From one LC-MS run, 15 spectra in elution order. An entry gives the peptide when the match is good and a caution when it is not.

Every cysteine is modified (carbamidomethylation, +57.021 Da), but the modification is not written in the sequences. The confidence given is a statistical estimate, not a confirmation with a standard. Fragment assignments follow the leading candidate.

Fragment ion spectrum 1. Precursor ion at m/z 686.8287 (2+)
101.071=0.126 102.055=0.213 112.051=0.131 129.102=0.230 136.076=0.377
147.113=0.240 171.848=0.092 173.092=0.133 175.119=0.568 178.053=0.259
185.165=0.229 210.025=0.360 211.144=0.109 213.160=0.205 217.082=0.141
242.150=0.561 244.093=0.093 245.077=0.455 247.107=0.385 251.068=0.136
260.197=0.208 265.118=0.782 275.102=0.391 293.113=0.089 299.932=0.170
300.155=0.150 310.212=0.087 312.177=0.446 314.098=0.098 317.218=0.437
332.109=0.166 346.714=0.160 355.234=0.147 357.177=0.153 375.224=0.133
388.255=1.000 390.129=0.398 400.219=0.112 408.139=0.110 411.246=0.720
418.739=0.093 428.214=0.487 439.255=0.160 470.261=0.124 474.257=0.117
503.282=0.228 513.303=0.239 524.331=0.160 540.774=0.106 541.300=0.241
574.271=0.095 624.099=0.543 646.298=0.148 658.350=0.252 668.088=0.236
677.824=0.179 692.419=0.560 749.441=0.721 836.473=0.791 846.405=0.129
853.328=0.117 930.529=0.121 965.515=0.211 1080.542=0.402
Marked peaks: 175.119: y1, 312.177: y2, 411.246: y3, 524.331: y4, 692.419: y6, 346.714: y6++, 749.441: y7, 375.224: y7++, 836.473: y8, 418.739: y8++, 965.515: y9, 1080.542: y10, 540.774: y10++, 293.113: b2, 408.139: b3, 474.257: y9-H2O++, 275.102: b2-H2O, 390.129: b3-H2O, 102.055: a1, 265.118: a2, 677.824: p-H2O++, 185.165: internal IV-CO, 213.160: internal IV, 217.082: internal ES, 245.077: internal DE, 314.098: internal DES-H2O, 332.109: internal DES, 136.076: Imm-Y
Peptide matches:
1) EYDESGPAIVHR - near certain

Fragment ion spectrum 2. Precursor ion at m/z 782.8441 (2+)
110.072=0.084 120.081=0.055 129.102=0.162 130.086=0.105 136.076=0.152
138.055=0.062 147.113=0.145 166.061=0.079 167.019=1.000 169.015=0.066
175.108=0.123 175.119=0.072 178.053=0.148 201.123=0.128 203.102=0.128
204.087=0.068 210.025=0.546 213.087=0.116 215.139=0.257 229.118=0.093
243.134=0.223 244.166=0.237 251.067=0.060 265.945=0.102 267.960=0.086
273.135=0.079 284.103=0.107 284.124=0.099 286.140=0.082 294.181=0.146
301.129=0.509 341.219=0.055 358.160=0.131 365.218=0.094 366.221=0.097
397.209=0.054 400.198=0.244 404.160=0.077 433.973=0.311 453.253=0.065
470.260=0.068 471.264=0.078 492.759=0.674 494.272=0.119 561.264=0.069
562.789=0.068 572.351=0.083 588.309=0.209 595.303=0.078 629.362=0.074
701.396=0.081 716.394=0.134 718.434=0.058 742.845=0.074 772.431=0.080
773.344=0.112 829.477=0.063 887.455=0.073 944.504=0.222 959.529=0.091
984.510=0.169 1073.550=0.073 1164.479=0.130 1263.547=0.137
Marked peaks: 147.113: y1, 561.264: y5, 773.344: y7, 1164.479: y10, 1263.547: y11, 301.129: b2, 400.198: b3, 129.102: y1-H2O, 130.086: y1-NH3, 273.135: a2, 110.072: Imm-H, 120.081: Imm-F, 136.076: Imm-Y
Peptide matches:
1) YHVFDEPDGQNDK picked at isotope +1 - likely

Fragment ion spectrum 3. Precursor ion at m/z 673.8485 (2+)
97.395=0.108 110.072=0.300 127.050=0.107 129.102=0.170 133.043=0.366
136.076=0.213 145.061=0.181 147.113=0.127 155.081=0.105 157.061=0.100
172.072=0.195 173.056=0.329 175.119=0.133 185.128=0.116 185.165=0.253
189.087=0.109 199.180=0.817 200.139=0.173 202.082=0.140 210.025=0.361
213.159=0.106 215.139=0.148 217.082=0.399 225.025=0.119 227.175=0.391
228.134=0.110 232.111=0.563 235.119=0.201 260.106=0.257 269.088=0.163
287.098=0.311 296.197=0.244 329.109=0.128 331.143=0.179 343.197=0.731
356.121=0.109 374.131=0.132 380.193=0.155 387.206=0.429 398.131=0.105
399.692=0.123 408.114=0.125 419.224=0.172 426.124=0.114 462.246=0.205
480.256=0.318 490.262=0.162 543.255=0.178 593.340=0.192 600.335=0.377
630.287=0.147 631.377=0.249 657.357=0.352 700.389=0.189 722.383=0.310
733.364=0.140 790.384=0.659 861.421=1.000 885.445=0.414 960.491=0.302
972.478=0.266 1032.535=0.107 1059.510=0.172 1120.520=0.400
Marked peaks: 147.113: y1, 419.224: y5, 490.262: y6, 733.364: y8, 790.384: y9, 861.421: y10, 960.491: y11, 1120.520: y12, 227.175: b2, 387.206: b3, 129.102: y1-H2O, 200.139: y2-H2O, 199.180: a2, 202.082: internal GGS, 228.134: internal VAG, 331.143: internal CVA, 133.043: Imm-C(cam)
Peptide matches:
1) IICVAGGWAGGSAK - near certain

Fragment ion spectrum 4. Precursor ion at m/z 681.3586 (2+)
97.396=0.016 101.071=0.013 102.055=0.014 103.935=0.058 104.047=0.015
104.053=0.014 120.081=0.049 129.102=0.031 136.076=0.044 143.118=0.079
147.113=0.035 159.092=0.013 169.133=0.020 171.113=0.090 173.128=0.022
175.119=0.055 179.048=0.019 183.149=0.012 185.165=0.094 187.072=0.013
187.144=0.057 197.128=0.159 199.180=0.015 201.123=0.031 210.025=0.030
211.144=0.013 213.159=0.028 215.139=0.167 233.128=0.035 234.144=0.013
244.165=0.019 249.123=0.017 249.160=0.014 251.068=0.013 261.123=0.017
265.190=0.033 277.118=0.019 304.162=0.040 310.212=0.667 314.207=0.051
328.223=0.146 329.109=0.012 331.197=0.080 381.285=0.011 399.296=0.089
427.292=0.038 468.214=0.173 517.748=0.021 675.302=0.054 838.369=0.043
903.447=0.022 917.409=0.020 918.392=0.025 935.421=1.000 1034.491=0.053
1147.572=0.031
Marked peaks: 175.119: y1, 304.162: y2, 675.302: y6, 838.369: y7, 935.421: y8, 468.214: y8++, 1034.491: y9, 517.748: y9++, 1147.572: y10, 215.139: b2, 328.223: b3, 427.292: b4, 917.409: y8-H2O, 918.392: y8-NH3, 197.128: b2-H2O, 310.212: b3-H2O, 187.144: a2, 399.296: a4, 185.165: internal LV-CO, 213.159: internal LV, 233.128: internal PY-CO, 261.123: internal PY, 314.207: internal TLV, 102.055: Imm-E, 136.076: Imm-Y
Peptide matches:
1) LTLVPYGNAEER - near certain

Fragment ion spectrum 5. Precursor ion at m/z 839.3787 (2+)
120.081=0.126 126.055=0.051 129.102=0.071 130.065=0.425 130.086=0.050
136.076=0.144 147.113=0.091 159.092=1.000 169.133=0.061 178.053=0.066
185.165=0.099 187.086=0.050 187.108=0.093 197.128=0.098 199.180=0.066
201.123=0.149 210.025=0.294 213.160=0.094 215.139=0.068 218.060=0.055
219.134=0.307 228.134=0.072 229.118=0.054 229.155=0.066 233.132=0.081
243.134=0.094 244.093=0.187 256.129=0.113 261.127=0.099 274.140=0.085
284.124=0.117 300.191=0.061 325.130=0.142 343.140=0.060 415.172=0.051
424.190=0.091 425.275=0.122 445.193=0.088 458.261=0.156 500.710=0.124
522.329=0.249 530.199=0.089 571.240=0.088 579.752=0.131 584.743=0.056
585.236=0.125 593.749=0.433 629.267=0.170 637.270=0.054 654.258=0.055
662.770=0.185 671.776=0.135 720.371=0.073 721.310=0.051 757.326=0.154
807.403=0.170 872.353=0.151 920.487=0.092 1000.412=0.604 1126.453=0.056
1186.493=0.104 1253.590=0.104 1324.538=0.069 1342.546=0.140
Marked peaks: 219.134: y2, 415.172: b3, 530.199: b4, 629.267: b5, 757.326: b6, 872.353: b7, 1000.412: b8, 500.710: b8++, 1186.493: b9, 593.749: b9++, 637.270: b10++, 201.123: y2-H2O, 300.191: y3-H2O, 584.743: b9-H2O++, 585.236: b9-NH3++, 1342.546: b11-H2O, 671.776: b11-H2O++, 721.310: b12-H2O++, 185.165: internal VL-CO, 187.108: internal SV, 213.160: internal VL, 228.134: internal VQ, 244.093: internal QD, 256.129: internal SSV-H2O, 274.140: internal SSV, 136.076: Imm-Y, 159.092: Imm-W
Peptide matches:
1) NYHDVQDQWSSVLS - near certain

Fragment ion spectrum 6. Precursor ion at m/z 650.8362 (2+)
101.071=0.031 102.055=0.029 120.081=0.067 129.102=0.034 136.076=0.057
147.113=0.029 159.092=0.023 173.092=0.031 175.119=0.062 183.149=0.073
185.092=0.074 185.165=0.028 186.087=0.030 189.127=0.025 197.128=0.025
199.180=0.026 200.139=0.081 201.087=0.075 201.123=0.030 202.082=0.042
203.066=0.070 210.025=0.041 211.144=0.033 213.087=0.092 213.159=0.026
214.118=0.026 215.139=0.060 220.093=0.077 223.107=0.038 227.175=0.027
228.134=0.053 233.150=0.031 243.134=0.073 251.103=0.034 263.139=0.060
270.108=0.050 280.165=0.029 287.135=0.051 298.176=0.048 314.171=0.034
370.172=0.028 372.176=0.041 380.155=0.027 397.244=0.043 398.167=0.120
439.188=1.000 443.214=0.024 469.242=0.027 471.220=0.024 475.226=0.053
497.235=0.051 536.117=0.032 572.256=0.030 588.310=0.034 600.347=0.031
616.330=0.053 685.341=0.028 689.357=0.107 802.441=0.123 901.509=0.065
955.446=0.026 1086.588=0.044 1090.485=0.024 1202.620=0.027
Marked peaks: 220.093: y2, 616.330: y6, 201.087: b2, 314.171: b3, 443.214: b4, 572.256: b5, 685.341: b6, 202.082: y2-H2O, 203.066: y2-NH3, 173.092: a2, 102.055: Imm-E
Peptide matches:
1) AEIEELPSIVNS - very likely

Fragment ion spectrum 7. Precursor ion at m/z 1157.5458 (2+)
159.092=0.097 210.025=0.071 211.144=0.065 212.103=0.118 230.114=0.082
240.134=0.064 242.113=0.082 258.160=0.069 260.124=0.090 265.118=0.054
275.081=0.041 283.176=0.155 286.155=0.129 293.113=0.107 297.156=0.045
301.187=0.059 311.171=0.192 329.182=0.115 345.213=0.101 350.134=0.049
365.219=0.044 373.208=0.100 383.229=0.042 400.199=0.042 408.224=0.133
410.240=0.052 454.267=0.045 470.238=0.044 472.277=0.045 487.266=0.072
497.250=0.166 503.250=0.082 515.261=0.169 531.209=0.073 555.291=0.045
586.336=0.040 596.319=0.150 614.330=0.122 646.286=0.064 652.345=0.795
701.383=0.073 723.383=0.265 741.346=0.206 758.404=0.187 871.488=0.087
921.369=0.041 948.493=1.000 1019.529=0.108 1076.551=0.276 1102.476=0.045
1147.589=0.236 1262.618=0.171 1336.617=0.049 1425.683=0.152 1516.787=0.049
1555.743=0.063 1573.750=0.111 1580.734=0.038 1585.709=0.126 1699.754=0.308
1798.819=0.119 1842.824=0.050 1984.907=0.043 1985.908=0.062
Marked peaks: 408.224: y4, 555.291: y5, 652.345: y6, 723.383: y7, 948.493: y9, 1019.529: y10, 1076.551: y11, 1147.589: y12, 1262.618: y13, 1425.683: y14, 1585.709: y15, 1699.754: y16, 1798.819: y17, 1984.907: y18, 230.114: b3, 329.182: b4, 515.261: b5, 614.330: b6, 212.103: b3-H2O, 311.171: b4-H2O, 497.250: b5-H2O, 596.319: b6-H2O, 301.187: a4, 487.266: a5, 586.336: a6, 258.160: internal VW-CO, 275.081: internal NC, 286.155: internal VW, 297.156: internal APQ, 350.134: internal YDA, 400.199: internal WVN, 159.092: Imm-W, 1985.908: y18 iso1
Peptide matches:
1) AGTVWVNCYDAGAPQAPFGGFK picked at isotope +1 - near certain

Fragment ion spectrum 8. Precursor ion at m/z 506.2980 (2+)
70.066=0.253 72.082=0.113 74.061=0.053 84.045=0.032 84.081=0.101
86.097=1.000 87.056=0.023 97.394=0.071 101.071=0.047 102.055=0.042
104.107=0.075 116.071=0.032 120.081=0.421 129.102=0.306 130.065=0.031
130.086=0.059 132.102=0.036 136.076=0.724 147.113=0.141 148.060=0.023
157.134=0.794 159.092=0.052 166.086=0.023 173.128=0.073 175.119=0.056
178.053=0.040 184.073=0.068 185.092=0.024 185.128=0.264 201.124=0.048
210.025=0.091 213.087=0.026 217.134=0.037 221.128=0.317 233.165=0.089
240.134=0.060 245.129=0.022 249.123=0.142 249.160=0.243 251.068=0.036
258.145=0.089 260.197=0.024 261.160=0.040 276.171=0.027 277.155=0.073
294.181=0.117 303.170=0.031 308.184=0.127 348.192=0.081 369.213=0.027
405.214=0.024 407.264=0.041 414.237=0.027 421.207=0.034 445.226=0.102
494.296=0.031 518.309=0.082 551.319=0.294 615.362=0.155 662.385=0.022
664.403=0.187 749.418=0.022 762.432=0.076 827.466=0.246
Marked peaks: 147.113: y1, 294.181: y2, 407.264: y3, 494.296: y4, 551.319: y5, 664.403: y6, 827.466: y7, 414.237: y7++, 185.128: b2, 348.192: b3, 129.102: y1-H2O, 130.086: y1-NH3, 276.171: y2-H2O, 277.155: y2-NH3, 157.134: a2, 173.128: internal SL-CO, 201.124: internal SL, 233.165: internal LF-CO, 240.134: internal IGS-H2O, 258.145: internal IGS, 261.160: internal LF, 405.214: internal GSLF, 421.207: internal YIGS, 84.081: Imm-K-NH3, 86.097: Imm-L/I, 120.081: Imm-F, 136.076: Imm-Y
Peptide matches:
1) ALYIGSLFK - near certain

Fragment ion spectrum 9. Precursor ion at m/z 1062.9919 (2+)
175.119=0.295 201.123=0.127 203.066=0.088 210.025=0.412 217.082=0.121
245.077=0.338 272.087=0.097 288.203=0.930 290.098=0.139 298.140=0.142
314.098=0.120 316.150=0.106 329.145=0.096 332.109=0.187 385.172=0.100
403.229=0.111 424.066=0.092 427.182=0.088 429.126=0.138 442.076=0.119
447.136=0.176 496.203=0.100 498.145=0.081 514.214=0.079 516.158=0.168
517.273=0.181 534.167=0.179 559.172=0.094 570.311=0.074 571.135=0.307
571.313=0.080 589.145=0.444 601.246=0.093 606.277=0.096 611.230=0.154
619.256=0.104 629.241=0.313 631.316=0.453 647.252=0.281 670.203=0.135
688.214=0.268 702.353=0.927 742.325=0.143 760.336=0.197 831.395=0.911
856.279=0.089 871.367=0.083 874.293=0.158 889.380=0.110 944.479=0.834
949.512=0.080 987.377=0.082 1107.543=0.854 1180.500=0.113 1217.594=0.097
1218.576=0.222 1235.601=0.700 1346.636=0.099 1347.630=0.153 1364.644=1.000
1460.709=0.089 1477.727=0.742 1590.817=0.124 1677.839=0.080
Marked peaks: 175.119: y1, 288.203: y2, 403.229: y3, 517.273: y4, 631.316: y5, 702.353: y6, 831.395: y7, 944.479: y8, 1107.543: y9, 1235.601: y10, 1364.644: y11, 1477.727: y12, 1590.817: y13, 1677.839: y14, 245.077: b2, 332.109: b3, 447.136: b4, 534.167: b5, 647.252: b6, 760.336: b7, 889.380: b8, 1180.500: b10, 1217.594: y10-H2O, 1218.576: y10-NH3, 1346.636: y11-H2O, 1460.709: y12-NH3, 314.098: b3-H2O, 429.126: b4-H2O, 516.158: b5-H2O, 629.241: b6-H2O, 742.325: b7-H2O, 871.367: b8-H2O, 217.082: a2, 619.256: a6, 201.123: internal SL, 203.066: internal SD, 272.087: internal SDS-H2O, 290.098: internal SDS, 298.140: internal DSL-H2O, 316.150: internal DSL, 1347.630: y11-H2O iso1
Peptide matches:
1) DESDSLLEQYLEANNDIR picked at isotope +1 - near certain

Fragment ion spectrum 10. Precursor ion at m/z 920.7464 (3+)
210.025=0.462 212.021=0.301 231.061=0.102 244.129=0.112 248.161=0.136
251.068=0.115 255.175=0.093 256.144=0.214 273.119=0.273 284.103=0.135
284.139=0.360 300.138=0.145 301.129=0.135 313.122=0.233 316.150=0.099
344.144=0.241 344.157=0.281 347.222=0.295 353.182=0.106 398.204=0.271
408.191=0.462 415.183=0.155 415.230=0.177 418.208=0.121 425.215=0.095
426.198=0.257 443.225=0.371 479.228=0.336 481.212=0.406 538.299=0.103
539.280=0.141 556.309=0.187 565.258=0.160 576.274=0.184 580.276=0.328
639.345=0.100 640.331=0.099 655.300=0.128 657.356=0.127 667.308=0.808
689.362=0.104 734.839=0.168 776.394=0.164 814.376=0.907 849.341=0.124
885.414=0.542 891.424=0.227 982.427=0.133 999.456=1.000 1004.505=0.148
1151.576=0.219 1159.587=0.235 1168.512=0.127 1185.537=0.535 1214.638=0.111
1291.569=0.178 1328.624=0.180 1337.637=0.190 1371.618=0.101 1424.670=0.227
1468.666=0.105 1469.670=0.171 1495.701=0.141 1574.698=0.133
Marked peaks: 248.161: y2, 408.191: y3, 479.228: y4, 580.276: y5, 667.308: y6, 814.376: y7, 885.414: y8, 999.456: y9, 1185.537: y10, 1371.618: y11, 1468.666: y12, 734.839: y12++, 273.119: b3, 344.157: b4, 443.225: b5, 556.309: b6, 657.356: b7, 1291.569: b13, 1574.698: b15, 982.427: y9-NH3, 1168.512: y10-NH3, 425.215: b5-H2O, 426.198: b5-NH3, 538.299: b6-H2O, 539.280: b6-NH3, 639.345: b7-H2O, 640.331: b7-NH3, 415.230: a5, 231.061: internal DD, 256.144: internal PW-CO, 284.139: internal PW, 301.129: internal WN, 655.300: internal PWWNA, 1469.670: y12 iso1
Peptide matches:
1) TGNAVLTSTSEDDPWWNAFSTACTK picked at isotope +1 - near certain

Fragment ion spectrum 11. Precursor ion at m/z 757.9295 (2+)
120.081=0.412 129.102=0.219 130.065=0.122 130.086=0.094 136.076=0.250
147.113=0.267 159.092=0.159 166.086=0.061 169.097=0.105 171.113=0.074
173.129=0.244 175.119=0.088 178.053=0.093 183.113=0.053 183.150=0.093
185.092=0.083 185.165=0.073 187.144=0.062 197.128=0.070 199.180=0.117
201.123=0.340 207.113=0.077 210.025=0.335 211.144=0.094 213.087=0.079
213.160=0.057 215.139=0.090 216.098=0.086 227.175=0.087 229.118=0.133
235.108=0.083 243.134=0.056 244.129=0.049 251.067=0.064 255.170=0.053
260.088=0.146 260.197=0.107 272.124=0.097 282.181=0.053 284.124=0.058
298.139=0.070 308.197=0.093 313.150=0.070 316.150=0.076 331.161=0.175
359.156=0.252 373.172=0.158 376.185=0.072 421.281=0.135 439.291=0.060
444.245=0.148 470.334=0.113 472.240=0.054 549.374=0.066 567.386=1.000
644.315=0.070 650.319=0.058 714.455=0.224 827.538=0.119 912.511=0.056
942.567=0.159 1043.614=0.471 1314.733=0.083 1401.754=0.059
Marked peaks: 147.113: y1, 260.197: y2, 470.334: y4, 567.386: y5, 714.455: y6, 827.538: y7, 942.567: y8, 1043.614: y9, 1314.733: y12, 1401.754: y13, 201.123: b2, 316.150: b3, 373.172: b4, 472.240: b5, 129.102: y1-H2O, 130.086: y1-NH3, 183.113: b2-H2O, 298.139: b3-H2O, 173.129: a2, 444.245: a5, 183.150: internal PL-CO, 199.180: internal LI-CO, 211.144: internal PL, 227.175: internal LI, 229.118: internal DL, 260.088: internal SDG, 272.124: internal DGV, 308.197: internal PPL, 359.156: internal SDGV, 376.185: internal DLF, 421.281: internal PPLI, 120.081: Imm-F
Peptide matches:
1) ISDGVTDLFPPLIK - near certain

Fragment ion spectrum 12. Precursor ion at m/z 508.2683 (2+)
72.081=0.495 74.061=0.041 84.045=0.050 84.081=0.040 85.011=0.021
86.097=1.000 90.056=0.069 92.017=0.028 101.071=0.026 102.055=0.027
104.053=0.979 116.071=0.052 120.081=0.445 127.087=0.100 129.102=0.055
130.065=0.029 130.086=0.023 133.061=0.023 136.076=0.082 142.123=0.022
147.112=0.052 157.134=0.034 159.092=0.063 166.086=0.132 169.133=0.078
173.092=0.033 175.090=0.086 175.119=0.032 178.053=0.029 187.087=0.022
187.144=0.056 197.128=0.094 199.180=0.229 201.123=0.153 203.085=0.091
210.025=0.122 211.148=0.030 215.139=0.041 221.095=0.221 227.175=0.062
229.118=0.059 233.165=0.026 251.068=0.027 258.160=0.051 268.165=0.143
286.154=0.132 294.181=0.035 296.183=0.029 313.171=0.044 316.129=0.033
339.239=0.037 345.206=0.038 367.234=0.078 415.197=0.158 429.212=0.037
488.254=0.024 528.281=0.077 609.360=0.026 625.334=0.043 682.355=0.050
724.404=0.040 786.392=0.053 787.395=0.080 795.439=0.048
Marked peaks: 90.056: y1, 221.095: y2, 488.254: y5, 286.154: b2, 415.197: b3, 528.281: b4, 625.334: b5, 724.404: b6, 795.439: b7, 203.085: y2-H2O, 258.160: a2, 169.133: internal PV-CO, 197.128: internal PV, 268.165: internal PVA, 316.129: internal WE, 429.212: internal WEL, 72.081: Imm-V, 84.045: Imm-E-H2O, 86.097: Imm-L/I, 102.055: Imm-E, 104.053: Imm-M, 159.092: Imm-W
Peptide matches:
1) VWELPVAMA - near certain

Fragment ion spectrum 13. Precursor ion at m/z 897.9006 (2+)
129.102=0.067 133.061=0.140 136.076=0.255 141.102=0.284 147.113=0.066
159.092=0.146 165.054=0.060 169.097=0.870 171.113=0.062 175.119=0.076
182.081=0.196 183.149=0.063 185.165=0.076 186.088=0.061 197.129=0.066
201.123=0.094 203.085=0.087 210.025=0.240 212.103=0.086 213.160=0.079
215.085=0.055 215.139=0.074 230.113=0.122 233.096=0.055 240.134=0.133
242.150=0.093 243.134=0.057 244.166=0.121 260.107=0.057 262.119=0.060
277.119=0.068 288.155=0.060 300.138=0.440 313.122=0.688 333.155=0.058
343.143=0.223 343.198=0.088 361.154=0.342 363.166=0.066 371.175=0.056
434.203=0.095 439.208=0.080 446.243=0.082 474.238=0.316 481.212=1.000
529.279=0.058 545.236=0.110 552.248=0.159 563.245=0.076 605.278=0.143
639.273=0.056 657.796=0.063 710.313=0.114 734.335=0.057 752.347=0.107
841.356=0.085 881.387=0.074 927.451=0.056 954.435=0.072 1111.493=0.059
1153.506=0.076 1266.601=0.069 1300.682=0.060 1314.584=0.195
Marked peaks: 182.081: y1, 313.122: y2, 481.212: y4, 552.248: y5, 233.096: b2, 361.154: b3, 474.238: b4, 605.278: b5, 752.347: b6, 881.387: b7, 1314.584: b11, 215.085: b2-H2O, 343.143: b3-H2O, 734.335: b6-H2O, 1111.493: b9-H2O, 333.155: a3, 446.243: a4, 141.102: internal AP-CO, 169.097: internal AP, 186.088: internal NA, 203.085: internal AM, 212.103: internal TQ-H2O, 230.113: internal TQ, 240.134: internal APA, 242.150: internal QI, 262.119: internal FN, 277.119: internal FE, 300.138: internal PAM, 343.198: internal TQI, 363.166: internal TFN, 371.175: internal APAM, 434.203: internal TFNA, 136.076: Imm-Y
Peptide matches:
1) MTQIMFETFNAPAMY - near certain

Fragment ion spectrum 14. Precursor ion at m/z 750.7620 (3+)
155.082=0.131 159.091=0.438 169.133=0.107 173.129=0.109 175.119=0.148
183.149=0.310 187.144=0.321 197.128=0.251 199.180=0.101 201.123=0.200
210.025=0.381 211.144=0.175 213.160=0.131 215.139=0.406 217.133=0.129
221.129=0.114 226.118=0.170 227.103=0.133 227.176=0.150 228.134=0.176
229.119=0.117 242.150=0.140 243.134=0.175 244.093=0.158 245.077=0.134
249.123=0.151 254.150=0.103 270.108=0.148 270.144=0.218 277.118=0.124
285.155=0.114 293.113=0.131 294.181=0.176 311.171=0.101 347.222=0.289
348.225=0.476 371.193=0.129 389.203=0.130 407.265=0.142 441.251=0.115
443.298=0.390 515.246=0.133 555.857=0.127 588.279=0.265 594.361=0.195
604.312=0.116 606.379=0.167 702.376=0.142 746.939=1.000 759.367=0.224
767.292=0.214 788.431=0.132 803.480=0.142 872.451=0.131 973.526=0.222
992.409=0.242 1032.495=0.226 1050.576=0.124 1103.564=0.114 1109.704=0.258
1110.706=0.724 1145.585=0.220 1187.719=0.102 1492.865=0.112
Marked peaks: -
Peptide matches: no peptide assigned

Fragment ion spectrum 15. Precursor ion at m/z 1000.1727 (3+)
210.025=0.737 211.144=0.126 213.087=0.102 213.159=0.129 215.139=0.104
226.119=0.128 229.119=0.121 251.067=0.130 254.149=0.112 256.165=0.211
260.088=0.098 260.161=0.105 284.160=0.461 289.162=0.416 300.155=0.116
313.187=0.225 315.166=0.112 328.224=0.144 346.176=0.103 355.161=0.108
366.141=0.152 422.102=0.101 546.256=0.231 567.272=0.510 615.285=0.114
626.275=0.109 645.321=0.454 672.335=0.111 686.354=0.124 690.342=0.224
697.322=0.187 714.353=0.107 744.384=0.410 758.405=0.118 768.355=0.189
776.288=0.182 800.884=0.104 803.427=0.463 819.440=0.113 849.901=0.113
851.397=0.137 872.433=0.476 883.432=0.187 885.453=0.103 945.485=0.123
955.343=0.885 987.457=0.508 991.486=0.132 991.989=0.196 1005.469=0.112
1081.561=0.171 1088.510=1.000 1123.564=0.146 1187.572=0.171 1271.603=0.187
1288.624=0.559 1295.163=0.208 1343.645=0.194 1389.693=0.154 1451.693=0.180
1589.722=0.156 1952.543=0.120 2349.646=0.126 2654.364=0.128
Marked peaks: 289.162: y2, 744.384: y6, 872.433: y7, 987.457: y8, 1088.510: y9, 1187.572: y10, 1288.624: y11, 1451.693: y12, 803.427: b8, 1271.603: y11-NH3, 355.161: b4-H2O, 686.354: b7-H2O, 254.149: internal VPG, 260.088: internal SGD, 546.256: internal PGVYE, 645.321: internal PGVYEV
Peptide matches:
1) LSGDLFAVPGVYEVVYTVTDQQNNVNR picked at isotope +1 - very likely

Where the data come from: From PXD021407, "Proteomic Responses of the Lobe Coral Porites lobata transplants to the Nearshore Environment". Sample from Porites lobata. The sample: material: coral fragment; extract: host S9 post-mitochondrial protein fraction, tryptic digest. For digestion, trypsin was used. Spectra from Q Exactive, fragmentation method HCD.